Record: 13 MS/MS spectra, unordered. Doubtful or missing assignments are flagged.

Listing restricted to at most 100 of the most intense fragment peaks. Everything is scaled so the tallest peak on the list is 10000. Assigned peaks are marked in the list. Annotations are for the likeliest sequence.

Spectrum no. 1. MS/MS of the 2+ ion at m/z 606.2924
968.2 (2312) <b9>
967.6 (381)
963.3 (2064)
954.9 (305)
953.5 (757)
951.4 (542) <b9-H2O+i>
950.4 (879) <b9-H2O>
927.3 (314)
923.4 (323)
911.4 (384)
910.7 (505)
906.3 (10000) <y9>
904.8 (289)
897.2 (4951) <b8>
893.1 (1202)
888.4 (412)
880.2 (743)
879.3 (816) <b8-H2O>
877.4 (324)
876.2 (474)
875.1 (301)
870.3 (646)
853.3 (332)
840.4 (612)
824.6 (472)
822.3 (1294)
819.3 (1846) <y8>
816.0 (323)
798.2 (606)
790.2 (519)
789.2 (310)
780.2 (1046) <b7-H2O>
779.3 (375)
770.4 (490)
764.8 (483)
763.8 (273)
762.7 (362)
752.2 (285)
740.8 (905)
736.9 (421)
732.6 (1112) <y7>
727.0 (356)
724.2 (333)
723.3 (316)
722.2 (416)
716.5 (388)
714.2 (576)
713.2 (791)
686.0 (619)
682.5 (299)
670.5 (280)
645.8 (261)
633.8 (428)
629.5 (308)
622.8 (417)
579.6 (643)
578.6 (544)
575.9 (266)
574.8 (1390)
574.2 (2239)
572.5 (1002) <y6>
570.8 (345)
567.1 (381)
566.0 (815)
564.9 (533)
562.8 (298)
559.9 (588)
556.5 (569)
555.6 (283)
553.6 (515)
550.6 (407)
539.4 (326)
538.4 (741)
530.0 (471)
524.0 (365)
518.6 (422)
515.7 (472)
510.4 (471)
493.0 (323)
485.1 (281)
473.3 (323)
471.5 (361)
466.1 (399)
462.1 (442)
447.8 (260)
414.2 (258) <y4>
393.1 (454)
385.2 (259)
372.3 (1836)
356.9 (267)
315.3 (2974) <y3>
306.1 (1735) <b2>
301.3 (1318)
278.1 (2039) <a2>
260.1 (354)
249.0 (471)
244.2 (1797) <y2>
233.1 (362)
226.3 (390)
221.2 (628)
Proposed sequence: (cam)-TFSSC(cam)SAVAPK [0.55]; else another sequence or form [0.45]

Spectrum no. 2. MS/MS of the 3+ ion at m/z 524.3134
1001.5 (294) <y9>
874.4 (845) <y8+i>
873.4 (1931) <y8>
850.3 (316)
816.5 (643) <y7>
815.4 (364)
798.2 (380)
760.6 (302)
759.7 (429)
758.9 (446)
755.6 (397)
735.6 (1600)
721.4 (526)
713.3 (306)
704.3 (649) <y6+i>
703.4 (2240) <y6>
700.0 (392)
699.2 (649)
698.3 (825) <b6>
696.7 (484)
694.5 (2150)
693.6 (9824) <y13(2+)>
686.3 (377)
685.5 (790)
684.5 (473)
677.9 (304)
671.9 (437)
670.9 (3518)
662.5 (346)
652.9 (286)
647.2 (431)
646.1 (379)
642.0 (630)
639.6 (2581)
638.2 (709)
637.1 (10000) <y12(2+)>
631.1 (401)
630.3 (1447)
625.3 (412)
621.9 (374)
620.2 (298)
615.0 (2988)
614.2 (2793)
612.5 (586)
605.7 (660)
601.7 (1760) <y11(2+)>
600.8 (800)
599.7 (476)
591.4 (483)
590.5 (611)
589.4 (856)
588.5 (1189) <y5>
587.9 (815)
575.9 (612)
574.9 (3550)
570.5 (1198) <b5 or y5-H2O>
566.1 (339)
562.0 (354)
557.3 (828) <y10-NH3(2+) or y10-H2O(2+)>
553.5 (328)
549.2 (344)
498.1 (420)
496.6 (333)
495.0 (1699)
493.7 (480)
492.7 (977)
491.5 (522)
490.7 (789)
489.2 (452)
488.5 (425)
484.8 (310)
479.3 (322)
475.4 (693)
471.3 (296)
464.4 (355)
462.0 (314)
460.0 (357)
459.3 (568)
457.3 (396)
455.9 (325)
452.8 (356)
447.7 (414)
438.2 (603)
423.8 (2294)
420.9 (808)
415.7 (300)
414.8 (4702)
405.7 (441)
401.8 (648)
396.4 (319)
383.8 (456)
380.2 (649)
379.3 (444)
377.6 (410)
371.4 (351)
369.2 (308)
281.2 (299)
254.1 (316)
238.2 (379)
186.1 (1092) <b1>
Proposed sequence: (cam)-KLAAEKGIDLTQVK [0.55]; else K(cam)LAAEKGIDLTQVK [0.20]; else another sequence or form [0.25]
Too few site-determining ions to place the modification firmly.

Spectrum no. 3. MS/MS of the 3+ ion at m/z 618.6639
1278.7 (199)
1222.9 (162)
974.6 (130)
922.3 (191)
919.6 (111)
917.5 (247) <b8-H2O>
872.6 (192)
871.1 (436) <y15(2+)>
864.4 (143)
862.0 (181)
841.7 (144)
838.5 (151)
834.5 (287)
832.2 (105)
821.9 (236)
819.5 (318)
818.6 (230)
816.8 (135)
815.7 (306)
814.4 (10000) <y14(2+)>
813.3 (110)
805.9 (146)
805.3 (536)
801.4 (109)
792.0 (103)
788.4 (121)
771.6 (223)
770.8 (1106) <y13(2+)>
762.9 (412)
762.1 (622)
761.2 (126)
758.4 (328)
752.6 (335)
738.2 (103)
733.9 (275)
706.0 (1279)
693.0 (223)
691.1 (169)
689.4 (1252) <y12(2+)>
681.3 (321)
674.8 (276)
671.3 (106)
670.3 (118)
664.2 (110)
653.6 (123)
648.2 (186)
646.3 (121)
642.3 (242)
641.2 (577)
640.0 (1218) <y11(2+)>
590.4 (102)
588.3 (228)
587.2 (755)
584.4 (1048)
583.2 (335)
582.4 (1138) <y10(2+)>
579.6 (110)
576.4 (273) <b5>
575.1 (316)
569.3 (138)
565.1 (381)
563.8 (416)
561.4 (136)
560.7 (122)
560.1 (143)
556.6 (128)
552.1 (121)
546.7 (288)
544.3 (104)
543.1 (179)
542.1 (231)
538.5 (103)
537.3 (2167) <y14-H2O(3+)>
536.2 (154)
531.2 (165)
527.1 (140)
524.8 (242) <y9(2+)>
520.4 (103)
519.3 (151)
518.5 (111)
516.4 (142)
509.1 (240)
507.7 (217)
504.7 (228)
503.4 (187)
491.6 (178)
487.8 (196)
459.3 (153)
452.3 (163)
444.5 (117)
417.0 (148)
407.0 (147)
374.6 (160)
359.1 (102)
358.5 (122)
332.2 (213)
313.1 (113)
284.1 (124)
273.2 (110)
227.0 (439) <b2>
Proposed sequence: LLSYVDDEAFIRDVAK [0.90]

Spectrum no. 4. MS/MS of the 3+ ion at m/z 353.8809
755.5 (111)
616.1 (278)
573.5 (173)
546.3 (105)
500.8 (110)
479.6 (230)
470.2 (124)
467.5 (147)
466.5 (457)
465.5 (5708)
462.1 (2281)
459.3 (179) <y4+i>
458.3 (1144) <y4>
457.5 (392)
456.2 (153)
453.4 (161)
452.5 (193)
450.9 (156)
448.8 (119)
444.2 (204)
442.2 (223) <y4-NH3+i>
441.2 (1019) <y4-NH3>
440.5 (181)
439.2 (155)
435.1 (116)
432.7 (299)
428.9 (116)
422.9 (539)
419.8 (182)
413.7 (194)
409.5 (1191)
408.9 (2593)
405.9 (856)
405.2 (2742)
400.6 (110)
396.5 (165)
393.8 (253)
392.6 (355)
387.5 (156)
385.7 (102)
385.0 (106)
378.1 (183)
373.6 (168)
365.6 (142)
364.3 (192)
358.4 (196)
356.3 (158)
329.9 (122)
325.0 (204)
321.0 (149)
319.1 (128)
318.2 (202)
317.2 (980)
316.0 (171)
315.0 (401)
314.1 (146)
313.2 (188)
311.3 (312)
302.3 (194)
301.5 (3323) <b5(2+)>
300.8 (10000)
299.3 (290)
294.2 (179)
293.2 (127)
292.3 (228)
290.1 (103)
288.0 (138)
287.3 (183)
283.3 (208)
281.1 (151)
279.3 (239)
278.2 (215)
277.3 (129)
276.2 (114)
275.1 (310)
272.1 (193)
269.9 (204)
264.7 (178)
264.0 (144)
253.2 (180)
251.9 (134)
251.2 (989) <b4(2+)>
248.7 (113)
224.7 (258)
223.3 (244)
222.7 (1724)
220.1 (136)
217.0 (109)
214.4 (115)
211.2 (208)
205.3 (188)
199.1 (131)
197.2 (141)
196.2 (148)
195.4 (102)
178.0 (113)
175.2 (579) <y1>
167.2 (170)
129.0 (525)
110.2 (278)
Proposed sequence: KERSTAVIR [0.25]; else KISN(deam)NITLR [0.10]; else another sequence or form [0.65]
The evidence is split between these peptides.

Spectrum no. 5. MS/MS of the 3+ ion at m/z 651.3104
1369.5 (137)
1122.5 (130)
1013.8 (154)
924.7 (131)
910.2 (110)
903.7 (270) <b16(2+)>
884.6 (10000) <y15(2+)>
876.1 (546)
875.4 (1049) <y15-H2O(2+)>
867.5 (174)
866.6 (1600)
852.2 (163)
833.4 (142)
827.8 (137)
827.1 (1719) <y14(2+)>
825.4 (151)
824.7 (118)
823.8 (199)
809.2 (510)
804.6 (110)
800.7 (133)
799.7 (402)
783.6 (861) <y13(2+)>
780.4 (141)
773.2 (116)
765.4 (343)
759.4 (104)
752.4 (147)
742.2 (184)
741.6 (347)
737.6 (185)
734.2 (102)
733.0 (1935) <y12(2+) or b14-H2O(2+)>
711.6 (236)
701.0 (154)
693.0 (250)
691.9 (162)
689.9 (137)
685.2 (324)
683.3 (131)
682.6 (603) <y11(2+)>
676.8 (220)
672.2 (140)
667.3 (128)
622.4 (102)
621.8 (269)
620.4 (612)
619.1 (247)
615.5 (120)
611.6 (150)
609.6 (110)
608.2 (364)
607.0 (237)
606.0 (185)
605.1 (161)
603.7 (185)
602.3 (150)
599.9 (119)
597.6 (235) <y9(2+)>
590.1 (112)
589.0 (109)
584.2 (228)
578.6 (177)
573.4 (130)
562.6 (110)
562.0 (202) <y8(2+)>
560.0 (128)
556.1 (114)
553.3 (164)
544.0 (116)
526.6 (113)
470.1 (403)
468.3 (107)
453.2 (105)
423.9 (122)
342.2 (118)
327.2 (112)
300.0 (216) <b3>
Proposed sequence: ALDSTTVAAH(cam)ESEIYC(cam)K [0.60]; else ALDSTTVAAHE(cam)SEIYC(cam)K [0.10]; else another sequence or form [0.30]
Too few site-determining ions to place the modification firmly.

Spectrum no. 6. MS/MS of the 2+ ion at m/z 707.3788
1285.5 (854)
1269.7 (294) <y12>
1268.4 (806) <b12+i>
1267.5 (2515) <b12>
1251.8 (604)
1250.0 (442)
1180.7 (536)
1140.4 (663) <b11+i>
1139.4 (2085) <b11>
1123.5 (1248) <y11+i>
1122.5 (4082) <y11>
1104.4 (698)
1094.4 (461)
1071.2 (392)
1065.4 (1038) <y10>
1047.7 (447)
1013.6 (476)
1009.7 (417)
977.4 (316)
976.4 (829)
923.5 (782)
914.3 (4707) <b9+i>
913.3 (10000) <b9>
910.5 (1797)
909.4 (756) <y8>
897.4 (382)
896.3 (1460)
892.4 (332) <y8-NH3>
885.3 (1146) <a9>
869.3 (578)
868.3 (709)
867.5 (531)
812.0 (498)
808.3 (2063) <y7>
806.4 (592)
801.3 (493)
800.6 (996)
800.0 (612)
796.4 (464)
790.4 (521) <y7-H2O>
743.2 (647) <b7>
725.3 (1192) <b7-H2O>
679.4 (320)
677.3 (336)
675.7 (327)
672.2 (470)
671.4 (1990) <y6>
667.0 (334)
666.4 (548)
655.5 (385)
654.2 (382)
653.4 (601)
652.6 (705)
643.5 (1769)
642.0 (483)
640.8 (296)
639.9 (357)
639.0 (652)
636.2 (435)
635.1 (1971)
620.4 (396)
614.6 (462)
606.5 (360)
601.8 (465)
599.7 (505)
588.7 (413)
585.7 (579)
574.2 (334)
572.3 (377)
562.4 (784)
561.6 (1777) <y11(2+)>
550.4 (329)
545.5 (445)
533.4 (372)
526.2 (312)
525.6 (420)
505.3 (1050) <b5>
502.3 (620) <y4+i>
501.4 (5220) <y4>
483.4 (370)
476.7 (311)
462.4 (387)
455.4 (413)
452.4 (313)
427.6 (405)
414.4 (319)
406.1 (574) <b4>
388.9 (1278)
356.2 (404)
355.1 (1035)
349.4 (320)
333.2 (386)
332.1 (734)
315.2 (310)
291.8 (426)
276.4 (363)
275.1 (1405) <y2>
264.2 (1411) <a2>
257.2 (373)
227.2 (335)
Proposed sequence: (cam)-SFGGVTHGLPEKK [0.90]

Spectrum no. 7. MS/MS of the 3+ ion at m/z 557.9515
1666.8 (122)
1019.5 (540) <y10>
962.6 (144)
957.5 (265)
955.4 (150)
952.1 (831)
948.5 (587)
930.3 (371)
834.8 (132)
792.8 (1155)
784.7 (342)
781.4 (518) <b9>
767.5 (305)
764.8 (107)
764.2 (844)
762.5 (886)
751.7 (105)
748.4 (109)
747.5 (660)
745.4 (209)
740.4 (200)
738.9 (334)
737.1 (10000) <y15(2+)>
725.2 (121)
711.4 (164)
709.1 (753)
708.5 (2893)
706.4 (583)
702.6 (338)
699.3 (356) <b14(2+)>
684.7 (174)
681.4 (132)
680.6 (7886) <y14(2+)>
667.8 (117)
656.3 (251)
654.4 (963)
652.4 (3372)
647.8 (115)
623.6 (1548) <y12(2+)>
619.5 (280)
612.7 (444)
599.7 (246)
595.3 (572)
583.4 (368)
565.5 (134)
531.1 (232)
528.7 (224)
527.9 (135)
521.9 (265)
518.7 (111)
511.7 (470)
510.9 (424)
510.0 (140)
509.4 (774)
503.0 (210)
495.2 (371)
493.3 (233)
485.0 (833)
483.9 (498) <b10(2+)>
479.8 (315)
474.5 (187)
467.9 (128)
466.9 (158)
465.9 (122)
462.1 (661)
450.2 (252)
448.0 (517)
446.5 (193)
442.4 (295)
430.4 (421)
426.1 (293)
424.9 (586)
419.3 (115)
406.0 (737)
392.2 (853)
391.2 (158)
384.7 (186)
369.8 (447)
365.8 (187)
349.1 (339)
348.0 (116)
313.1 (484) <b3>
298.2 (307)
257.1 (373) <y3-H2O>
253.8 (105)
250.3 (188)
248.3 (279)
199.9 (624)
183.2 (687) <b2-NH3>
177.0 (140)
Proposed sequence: AQIGGPEAGK(cam)SEQSGAK [0.55]; else AQIGGPEAGKSE(cam)QSGAK [0.10]; else another sequence or form [0.35]
Too few site-determining ions to place the modification firmly.

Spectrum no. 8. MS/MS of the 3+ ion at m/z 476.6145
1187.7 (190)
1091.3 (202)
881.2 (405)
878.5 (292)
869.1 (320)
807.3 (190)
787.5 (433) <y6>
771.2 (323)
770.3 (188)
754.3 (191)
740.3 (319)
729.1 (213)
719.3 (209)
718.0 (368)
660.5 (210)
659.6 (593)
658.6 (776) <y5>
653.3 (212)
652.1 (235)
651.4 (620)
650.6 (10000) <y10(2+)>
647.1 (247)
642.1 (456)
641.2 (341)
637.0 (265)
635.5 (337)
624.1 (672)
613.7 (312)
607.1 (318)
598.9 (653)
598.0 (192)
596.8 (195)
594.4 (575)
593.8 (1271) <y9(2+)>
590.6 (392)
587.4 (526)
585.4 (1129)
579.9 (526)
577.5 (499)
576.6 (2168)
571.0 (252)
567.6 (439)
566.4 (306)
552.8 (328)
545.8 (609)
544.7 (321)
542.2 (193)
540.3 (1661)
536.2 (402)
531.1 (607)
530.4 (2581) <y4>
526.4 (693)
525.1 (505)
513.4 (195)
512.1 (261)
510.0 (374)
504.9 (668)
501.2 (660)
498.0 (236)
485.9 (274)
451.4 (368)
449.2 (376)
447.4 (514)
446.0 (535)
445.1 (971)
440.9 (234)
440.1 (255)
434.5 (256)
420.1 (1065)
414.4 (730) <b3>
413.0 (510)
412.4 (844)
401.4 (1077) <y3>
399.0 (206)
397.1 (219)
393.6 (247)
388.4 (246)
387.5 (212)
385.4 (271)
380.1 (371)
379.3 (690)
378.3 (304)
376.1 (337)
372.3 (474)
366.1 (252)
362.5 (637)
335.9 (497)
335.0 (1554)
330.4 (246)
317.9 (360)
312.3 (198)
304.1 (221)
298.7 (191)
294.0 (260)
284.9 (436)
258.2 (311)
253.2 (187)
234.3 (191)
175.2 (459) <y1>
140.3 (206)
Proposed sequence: KLD(cam)QVEKELLR [0.75]; else another sequence or form [0.25]

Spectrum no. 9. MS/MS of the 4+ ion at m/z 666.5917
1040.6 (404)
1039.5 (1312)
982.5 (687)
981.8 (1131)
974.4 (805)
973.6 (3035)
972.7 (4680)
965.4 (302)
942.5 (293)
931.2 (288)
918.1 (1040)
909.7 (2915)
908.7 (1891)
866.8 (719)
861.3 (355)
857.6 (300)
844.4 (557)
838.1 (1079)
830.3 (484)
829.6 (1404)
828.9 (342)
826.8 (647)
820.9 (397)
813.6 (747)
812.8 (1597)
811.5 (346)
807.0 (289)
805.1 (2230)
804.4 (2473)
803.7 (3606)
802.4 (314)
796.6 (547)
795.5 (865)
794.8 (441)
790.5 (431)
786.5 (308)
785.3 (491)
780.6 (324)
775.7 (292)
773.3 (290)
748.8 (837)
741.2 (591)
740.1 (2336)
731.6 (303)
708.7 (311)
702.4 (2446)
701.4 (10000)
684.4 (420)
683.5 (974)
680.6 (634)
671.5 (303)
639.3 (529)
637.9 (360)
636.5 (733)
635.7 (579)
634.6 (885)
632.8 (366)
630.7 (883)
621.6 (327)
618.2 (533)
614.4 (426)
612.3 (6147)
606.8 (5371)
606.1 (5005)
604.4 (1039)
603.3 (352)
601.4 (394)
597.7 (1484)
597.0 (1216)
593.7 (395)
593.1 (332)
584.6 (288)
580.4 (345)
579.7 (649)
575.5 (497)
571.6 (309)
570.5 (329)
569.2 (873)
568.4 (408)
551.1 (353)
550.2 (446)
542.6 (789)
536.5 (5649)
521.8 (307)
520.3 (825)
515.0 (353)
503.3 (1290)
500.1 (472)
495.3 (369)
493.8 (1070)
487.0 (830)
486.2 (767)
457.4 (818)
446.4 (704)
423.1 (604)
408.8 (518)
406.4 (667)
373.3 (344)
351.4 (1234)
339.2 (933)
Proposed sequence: no confident match

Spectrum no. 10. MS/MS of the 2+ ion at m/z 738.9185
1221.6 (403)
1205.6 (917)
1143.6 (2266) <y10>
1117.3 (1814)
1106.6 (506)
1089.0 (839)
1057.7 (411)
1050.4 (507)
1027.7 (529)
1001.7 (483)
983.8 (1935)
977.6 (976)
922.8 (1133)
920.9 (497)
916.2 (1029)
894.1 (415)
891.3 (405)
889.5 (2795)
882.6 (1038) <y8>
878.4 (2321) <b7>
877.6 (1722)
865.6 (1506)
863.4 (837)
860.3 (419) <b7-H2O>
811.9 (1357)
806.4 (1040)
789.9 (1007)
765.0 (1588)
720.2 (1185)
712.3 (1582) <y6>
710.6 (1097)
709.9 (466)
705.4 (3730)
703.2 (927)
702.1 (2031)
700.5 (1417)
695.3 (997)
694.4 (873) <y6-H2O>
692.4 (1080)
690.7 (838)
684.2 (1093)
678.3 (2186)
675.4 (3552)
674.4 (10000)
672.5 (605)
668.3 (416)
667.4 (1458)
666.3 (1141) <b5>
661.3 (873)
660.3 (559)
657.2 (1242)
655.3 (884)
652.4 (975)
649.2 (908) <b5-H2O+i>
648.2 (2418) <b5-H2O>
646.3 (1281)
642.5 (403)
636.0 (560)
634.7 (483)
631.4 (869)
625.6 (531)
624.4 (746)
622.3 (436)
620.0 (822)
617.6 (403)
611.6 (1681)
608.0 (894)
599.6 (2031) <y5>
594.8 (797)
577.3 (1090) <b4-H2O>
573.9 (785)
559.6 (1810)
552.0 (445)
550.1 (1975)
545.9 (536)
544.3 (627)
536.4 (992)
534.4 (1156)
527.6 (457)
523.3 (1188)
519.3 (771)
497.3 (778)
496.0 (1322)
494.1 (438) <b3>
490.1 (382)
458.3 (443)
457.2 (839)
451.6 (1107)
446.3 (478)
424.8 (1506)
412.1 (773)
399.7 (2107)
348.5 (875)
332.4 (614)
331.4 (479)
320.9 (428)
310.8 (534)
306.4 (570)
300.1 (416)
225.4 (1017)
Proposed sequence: (cam)-YLC(cam)TAVLPLLTR [0.70]; else another sequence or form [0.30]

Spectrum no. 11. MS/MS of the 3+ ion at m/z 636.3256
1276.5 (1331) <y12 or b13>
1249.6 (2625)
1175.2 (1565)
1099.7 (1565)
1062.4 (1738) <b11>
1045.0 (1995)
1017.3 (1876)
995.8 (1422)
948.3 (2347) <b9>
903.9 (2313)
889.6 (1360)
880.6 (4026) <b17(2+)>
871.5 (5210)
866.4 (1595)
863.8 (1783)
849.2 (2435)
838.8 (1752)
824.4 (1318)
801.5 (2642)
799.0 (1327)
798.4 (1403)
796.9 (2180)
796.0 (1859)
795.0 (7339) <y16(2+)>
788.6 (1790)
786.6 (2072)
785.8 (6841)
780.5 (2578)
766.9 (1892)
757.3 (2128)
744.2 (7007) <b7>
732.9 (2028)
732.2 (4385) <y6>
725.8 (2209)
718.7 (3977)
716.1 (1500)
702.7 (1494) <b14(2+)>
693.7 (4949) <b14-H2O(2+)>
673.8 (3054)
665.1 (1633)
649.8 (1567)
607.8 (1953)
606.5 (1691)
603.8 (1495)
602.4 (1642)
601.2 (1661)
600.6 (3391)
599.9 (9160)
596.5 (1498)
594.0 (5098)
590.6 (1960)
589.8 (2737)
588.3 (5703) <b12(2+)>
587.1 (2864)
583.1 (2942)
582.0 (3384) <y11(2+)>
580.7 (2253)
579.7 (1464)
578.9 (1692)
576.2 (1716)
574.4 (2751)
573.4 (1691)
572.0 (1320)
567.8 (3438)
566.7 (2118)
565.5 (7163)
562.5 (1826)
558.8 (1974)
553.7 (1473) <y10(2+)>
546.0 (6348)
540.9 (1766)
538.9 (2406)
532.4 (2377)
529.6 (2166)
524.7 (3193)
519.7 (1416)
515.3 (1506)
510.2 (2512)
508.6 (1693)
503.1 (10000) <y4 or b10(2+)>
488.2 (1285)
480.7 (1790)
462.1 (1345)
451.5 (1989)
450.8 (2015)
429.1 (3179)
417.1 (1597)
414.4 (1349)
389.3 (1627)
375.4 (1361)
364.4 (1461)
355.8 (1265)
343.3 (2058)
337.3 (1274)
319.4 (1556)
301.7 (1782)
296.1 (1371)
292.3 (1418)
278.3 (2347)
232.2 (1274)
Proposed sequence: (cam)-NFGPTGIGFGGLTQQVEK [0.35]; else another sequence or form [0.65]

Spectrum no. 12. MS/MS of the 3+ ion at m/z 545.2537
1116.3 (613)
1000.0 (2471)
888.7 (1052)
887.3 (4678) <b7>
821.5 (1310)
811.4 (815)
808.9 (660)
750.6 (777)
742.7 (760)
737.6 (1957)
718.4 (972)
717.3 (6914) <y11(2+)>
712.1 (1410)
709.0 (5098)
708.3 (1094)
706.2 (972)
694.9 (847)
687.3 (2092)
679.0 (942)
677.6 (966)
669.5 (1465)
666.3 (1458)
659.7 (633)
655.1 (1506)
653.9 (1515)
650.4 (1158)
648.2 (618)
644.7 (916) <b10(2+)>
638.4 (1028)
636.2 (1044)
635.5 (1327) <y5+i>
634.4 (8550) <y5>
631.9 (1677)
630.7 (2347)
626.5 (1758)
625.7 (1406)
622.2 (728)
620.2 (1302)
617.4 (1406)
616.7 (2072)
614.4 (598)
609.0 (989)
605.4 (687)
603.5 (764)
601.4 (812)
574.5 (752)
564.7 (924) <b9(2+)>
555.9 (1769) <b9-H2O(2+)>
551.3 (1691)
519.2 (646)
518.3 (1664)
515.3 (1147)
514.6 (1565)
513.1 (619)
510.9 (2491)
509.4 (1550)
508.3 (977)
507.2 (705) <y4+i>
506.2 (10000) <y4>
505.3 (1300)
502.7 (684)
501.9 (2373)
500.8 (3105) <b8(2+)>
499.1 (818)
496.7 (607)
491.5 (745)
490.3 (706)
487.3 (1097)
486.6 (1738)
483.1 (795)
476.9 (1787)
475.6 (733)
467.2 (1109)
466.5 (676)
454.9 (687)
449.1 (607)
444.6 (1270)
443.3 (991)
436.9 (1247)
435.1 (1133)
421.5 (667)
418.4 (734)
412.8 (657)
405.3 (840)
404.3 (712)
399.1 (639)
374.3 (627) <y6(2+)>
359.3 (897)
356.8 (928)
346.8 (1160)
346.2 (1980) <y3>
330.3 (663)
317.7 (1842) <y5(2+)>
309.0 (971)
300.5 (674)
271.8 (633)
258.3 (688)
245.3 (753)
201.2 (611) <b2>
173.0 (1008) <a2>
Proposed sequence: TVYH(cam)AEEIQC(cam)NGR [0.40]; else TVYHAEE(cam)IQC(cam)NGR [0.25]; else TVYHAE(cam)EIQC(cam)NGR [0.10]; else another sequence or form [0.25]
Too few site-determining ions to place the modification firmly.

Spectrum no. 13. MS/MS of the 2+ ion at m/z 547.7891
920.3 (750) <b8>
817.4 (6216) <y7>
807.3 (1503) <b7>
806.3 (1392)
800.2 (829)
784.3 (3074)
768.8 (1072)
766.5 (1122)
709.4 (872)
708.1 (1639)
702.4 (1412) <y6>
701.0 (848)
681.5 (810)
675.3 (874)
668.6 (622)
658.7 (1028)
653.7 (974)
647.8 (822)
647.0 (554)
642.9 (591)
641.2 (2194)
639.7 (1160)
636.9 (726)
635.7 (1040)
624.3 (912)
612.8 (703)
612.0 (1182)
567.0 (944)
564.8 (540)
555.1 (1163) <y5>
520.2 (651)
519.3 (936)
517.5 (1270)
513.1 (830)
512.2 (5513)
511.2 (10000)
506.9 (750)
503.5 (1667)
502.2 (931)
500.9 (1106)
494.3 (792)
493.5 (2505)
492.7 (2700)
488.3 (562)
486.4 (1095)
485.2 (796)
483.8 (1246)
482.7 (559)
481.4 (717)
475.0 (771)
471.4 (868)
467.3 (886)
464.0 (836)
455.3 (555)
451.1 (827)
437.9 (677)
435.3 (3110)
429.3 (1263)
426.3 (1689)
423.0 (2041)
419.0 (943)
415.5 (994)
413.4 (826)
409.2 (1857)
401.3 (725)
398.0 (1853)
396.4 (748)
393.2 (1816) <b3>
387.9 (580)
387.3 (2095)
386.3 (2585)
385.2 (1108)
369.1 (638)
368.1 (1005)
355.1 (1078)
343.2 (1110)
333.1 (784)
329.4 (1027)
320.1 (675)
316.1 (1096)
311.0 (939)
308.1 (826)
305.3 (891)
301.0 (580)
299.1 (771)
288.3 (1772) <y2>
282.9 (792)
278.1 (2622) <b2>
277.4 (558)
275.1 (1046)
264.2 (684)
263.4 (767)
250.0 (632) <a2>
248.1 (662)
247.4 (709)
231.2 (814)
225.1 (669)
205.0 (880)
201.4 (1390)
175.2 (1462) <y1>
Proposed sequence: (cam)-GYDFPAVLR [0.65]; else another sequence or form [0.35]

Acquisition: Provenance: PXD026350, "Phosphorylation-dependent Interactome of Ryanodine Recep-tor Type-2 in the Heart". The sample under study is from Mus musculus. Sample conditions: material: heart ventricle lysate. The digestion used trypsin. Which instrument and fragmentation? LTQ Orbitrap Discovery and CID. MS2 resolution: low (0.5 m/z tolerance).